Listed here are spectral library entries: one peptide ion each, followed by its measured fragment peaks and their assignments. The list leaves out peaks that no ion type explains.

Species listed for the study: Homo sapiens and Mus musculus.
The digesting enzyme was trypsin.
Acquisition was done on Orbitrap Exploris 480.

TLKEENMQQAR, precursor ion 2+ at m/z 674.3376
1005.44 -> 100 "y(8)"
187.14 -> 63 "a(2)"
876.40 -> 55 "y(7)"
175.12 -> 51 "y(1)"
567.27 -> 47 "y(9)^2"
1133.54 -> 47 "y(9)"
747.36 -> 30 "y(6)"
502.27 -> 13 "y(4)"
158.09 -> 13 "y(1)-NH3"
558.76 -> 11 "y(9)-NH3^2"
633.31 -> 11 "y(5)"
987.43 -> 11 "y(8)-H2O"
472.28 -> 11 "b(4)"
215.14 -> 8 "b(2)"
988.42 -> 8 "y(8)-NH3"
374.21 -> 7 "y(3)"
1116.51 -> 7 "y(9)-NH3"
242.19 -> 7 "internal LK"
241.08 -> 6 "internal EE-H2O"
246.16 -> 6 "y(2)"
665.33 -> 6 "precursor-H2O^2"
259.09 -> 5 "internal EE"
858.39 -> 4 "y(7)-H2O"
859.37 -> 4 "y(7)-NH3"
730.33 -> 3 "y(6)-NH3"
454.26 -> 3 "b(4)-H2O"
Estimated probability: 0.99

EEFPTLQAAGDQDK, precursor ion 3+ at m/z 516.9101
129.10 -> 100 "y(1)-H2O"
120.08 -> 84 "imm. F"
147.11 -> 65 "y(1)"
562.25 -> 37 "y(5)"
244.13 -> 36 "y(2)-H2O"
704.32 -> 34 "y(7)"
130.09 -> 32 "y(1)-NH3"
633.28 -> 29 "y(6)"
259.09 -> 18 "b(2)"
815.35 -> 15 "y(8)-NH3"
373.17 -> 15 "y(3)-NH3"
262.14 -> 13 "y(2)"
586.25 -> 11 "b(5)-H2O"
390.20 -> 9 "y(3)"
372.19 -> 9 "y(3)-H2O"
604.26 -> 8 "b(5)"
406.16 -> 7 "b(3)"
407.69 -> 7 "y(8)-H2O^2"
440.25 -> 6 "internal PTLQ"
699.34 -> 4 "b(6)-H2O"
717.34 -> 4 "b(6)"
Estimated probability: 0.99

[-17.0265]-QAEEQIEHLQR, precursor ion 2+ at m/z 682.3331
553.32 -> 100 "y(4)"
795.45 -> 95 "y(6)"
175.12 -> 65 "y(1)"
416.26 -> 51 "y(3)"
312.12 -> 48 "b(3)"
241.08 -> 45 "internal EE-H2O"
303.18 -> 45 "y(2)"
441.16 -> 43 "b(4)"
923.50 -> 41 "y(7)"
259.09 -> 32 "internal EE"
258.11 -> 32 "internal EQ"
183.08 -> 30 "b(2)"
569.22 -> 29 "b(5)"
453.74 -> 25 "y(7)-NH3^2"
240.10 -> 24 "internal EQ-H2O"
215.14 -> 22 "internal IE-CO"
906.48 -> 22 "y(7)-NH3"
1052.55 -> 18 "y(8)"
369.14 -> 17 "internal EEQ-H2O"
453.25 -> 17 "y(7)-H2O^2"
673.82 -> 16 "precursor-NH3^2"
948.40 -> 15 "b(8)"
155.08 -> 14 "a(2)"
243.13 -> 14 "internal IE"
458.19 -> 13 "internal AEEQ"
517.77 -> 13 "y(8)-H2O^2"
284.12 -> 13 "a(3)"
664.36 -> 13 "y(5)-H2O"
387.15 -> 12 "internal EEQ"
526.78 -> 11 "y(8)^2"
673.33 -> 10 "precursor-H2O^2"
551.21 -> 9 "b(5)-H2O"
1164.57 -> 9 "y(9)-NH3"
398.23 -> 8 "y(6)^2"
423.15 -> 8 "b(4)-H2O"
462.26 -> 7 "y(7)^2"
380.19 -> 7 "internal IEH"
1061.49 -> 6 "b(9)"
905.50 -> 6 "y(7)-H2O"
Estimated probability: 0.99

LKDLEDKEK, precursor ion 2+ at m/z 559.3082
129.10 -> 100 "y(1)-H2O"
876.43 -> 36 "y(7)"
502.77 -> 13 "y(8)^2"
147.11 -> 10 "y(1)"
355.16 -> 10 "internal EDK-H2O"
761.40 -> 9 "y(6)"
404.25 -> 8 "y(3)"
130.09 -> 8 "y(1)-NH3"
373.17 -> 7 "internal EDK"
519.28 -> 6 "y(4)"
242.19 -> 5 "b(2)"
357.21 -> 5 "b(3)"
648.32 -> 5 "y(5)"
858.42 -> 4 "y(7)-H2O"
258.14 -> 4 "y(2)-H2O"
494.26 -> 4 "y(8)-NH3^2"
1004.53 -> 4 "y(8)"
358.16 -> 3 "internal DLE"
493.76 -> 3 "y(8)-H2O^2"
473.19 -> 2 "internal DLED"
630.30 -> 2 "y(5)-H2O"
486.26 -> 2 "b(8)^2"
714.37 -> 1 "b(6)"
953.50 -> 1 "b(8)-H2O"
Estimated probability: 0.99

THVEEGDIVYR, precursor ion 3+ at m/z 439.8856
338.18 -> 100 "b(3)"
437.25 -> 85 "y(3)"
175.12 -> 71 "y(1)"
201.12 -> 59 "internal VE-CO"
239.11 -> 57 "b(2)"
136.08 -> 29 "imm. Y"
768.31 -> 27 "b(7)"
550.34 -> 21 "y(4)"
467.22 -> 16 "b(4)"
321.16 -> 15 "y(2)-NH3"
158.09 -> 13 "y(1)-NH3"
229.12 -> 10 "internal VE"
596.27 -> 8 "b(5)"
653.29 -> 7 "b(6)"
665.36 -> 6 "y(5)"
750.31 -> 4 "b(7)-H2O"
722.38 -> 3 "y(6)"
320.17 -> 3 "b(3)-H2O"
863.40 -> 2 "b(8)-H2O"
881.41 -> 1 "b(8)"
Estimated probability: 0.99

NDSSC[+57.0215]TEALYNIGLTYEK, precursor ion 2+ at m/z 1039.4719
710.37 -> 100 "y(6)"
230.08 -> 94 "b(2)"
1100.56 -> 81 "y(9)"
540.27 -> 70 "y(4)"
1213.65 -> 50 "y(10)"
937.50 -> 50 "y(8)"
1284.68 -> 45 "y(11)"
823.45 -> 45 "y(7)"
439.22 -> 37 "y(3)"
386.13 -> 34 "b(4)-H2O"
1514.77 -> 27 "y(13)"
1413.72 -> 27 "y(12)"
299.10 -> 25 "b(3)-H2O"
317.11 -> 23 "b(3)"
276.15 -> 21 "y(2)"
133.04 -> 20 "imm. C(cam)"
136.08 -> 19 "imm. Y"
147.11 -> 19 "y(1)"
258.14 -> 18 "y(2)-H2O"
653.35 -> 18 "y(5)"
202.08 -> 17 "a(2)"
129.10 -> 15 "y(1)-H2O"
302.13 -> 12 "internal TEA"
462.17 -> 10 "internal C[+57.0215]TEA"
213.05 -> 10 "b(2)-NH3"
404.14 -> 9 "b(4)"
248.07 -> 8 "internal SC[+57.0215]"
278.11 -> 8 "internal YN"
920.47 -> 8 "y(8)-NH3"
1674.80 -> 8 "y(14)"
300.08 -> 8 "b(3)-NH3"
391.13 -> 8 "internal C[+57.0215]TE"
130.09 -> 7 "y(1)-NH3"
391.20 -> 7 "internal LYN"
848.27 -> 7 "b(8)-NH3"
1083.54 -> 7 "y(9)-NH3"
794.26 -> 6 "b(7)"
1082.55 -> 6 "y(9)-H2O"
865.30 -> 6 "b(8)"
692.36 -> 5 "y(6)-H2O"
1267.66 -> 5 "y(11)-NH3"
Estimated probability: 0.99